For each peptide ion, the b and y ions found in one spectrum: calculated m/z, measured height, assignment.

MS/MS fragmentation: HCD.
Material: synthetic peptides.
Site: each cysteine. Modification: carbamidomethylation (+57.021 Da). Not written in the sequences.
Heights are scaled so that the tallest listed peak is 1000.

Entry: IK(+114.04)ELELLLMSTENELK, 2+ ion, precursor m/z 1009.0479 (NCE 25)
ion at 1661.867, 380 [y14];
ion at 1532.824, 230 [y13];
ion at 1419.740, 340 [y12];
ion at 1290.697, 410 [y11];
ion at 1197.691, 300 [b9];
ion at 1177.613, 680 [y10];
ion at 1066.651, 340 [b8];
ion at 1064.529, 1000 [y9];
ion at 953.567, 500 [b7];
ion at 952.506, 260 [y15^2+];
ion at 951.445, 780 [y8];
ion at 840.483, 400 [b6];
ion at 820.405, 600 [y7];
ion at 727.398, 220 [b5];
ion at 632.325, 160 [y5];
ion at 598.356, 240 [b4];
ion at 485.272, 310 [b3];
ion at 356.229, 300 [b2]

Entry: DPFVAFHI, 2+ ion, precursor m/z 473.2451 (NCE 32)
ion at 733.403, 330 [y6];
ion at 677.329, 20 [b6];
ion at 586.335, 440 [y5];
ion at 530.261, 50 [b5];
ion at 487.266, 490 [y4];
ion at 459.224, 40 [b4];
ion at 416.229, 330 [y3];
ion at 415.732, 130 [y7^2+];
ion at 360.155, 300 [b3];
ion at 269.161, 1000 [y2];
ion at 213.087, 410 [b2];
ion at 132.102, 30 [y1]

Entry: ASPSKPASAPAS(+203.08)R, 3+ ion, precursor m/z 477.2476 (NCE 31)
ion at 959.479, 730 [y8];
ion at 862.427, 50 [y7];
ion at 797.415, 50 [b9];
ion at 791.389, 80 [y6];
ion at 726.378, 50 [b8];
ion at 704.357, 80 [y5];
ion at 679.849, 30 [y12^2+];
ion at 639.346, 200 [b7];
ion at 636.333, 420 [y11^2+];
ion at 633.320, 1000 [y4];
ion at 587.807, 50 [y10^2+];
ion at 568.309, 80 [b6];
ion at 544.291, 180 [y9^2+];
ion at 536.267, 130 [y3];
ion at 480.243, 70 [y8^2+];
ion at 471.256, 40 [b5];
ion at 465.230, 60 [y2];
ion at 363.693, 10 [b8^2+];
ion at 343.161, 30 [b4];
ion at 320.177, 160 [b7^2+];
ion at 317.164, 420 [y4^2+];
ion at 284.658, 30 [b6^2+];
ion at 256.129, 40 [b3];
ion at 175.119, 40 [y1];
ion at 159.076, 610 [b2]

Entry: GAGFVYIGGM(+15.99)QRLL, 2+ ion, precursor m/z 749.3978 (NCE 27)
ion at 1165.640, 250 [y10];
ion at 1066.571, 820 [y9];
ion at 903.508, 500 [y8];
ion at 822.414, 30 [b9];
ion at 790.424, 1000 [y7];
ion at 765.393, 20 [b8];
ion at 733.403, 180 [y6];
ion at 708.372, 120 [b7];
ion at 685.368, 10 [y12^2+];
ion at 683.850, 30 [b13^2+];
ion at 676.381, 40 [y5];
ion at 627.308, 50 [b12^2+];
ion at 595.287, 220 [b6];
ion at 583.324, 30 [y10^2+];
ion at 533.789, 50 [y9^2+];
ion at 529.346, 50 [y4];
ion at 452.258, 40 [y8^2+];
ion at 432.224, 310 [b5];
ion at 401.287, 40 [y3];
ion at 333.156, 340 [b4];
ion at 245.186, 20 [y2];
ion at 186.087, 80 [b3];
ion at 129.066, 20 [b2]

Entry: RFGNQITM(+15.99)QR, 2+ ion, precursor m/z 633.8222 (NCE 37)
ion at 1110.536, 87 [y9];
ion at 964.467, 87 [b8];
ion at 817.432, 435 [b7];
ion at 716.384, 565 [b6];
ion at 603.300, 609 [b5];
ion at 551.261, 43 [y4];
ion at 475.241, 174 [b4];
ion at 409.219, 174 [b7^2+];
ion at 361.198, 174 [b3];
ion at 304.177, 87 [b2];
ion at 303.178, 217 [y2];
ion at 302.154, 87 [b5^2+];
ion at 175.119, 1000 [y1]